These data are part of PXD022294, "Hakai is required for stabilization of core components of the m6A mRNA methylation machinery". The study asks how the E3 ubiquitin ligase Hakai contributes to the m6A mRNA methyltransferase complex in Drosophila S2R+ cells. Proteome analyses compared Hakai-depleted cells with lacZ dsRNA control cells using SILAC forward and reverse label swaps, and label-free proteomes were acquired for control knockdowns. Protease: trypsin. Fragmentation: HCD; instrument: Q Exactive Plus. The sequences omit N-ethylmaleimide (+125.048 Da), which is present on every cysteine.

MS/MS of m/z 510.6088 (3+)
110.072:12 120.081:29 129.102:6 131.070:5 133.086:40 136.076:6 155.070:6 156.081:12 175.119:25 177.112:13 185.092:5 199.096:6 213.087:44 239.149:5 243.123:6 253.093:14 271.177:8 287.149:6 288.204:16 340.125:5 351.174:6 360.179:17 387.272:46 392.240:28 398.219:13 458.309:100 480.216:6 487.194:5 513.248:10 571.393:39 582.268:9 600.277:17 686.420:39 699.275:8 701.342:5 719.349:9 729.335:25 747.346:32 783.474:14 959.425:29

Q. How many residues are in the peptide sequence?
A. It has 13 residues.

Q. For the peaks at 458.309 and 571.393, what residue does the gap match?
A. gap=113.084; residue=leucine or isoleucine (L/I); residue mass=113.084

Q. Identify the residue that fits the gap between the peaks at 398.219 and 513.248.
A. The peaks are 115.029 apart, matching aspartate (D) with residue mass 115.027.

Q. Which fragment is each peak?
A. y1 +R at 175.119; y2 +L at 288.204; y3 +V at 387.272; y4 +A at 458.309; y5 +I at 571.393; y6 +D at 686.420; y7 +P at 783.474; y7^2+ at 392.240; b3 +FIH at 398.219; b4 +D at 513.248; b5 +S at 600.277; b6 +F at 747.346; b8 +PD at 959.425; b8^2+ at 480.216; y2-NH3 at 271.177; b5-H2O at 582.268; b6-H2O at 729.335; a6 at 719.349; internal PD-CO at 185.092; internal PD at 213.087; internal HD at 253.093; internal HDS at 340.125; internal HDSF at 487.194; H immonium at 110.072; F immonium at 120.081

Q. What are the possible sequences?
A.
1. FIHDSFPDIAVLR: confident, 99%

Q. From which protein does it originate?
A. RE03681p (Q6AWL1), residues 786 to 798; the same sequence is also encoded elsewhere (other genes: 1).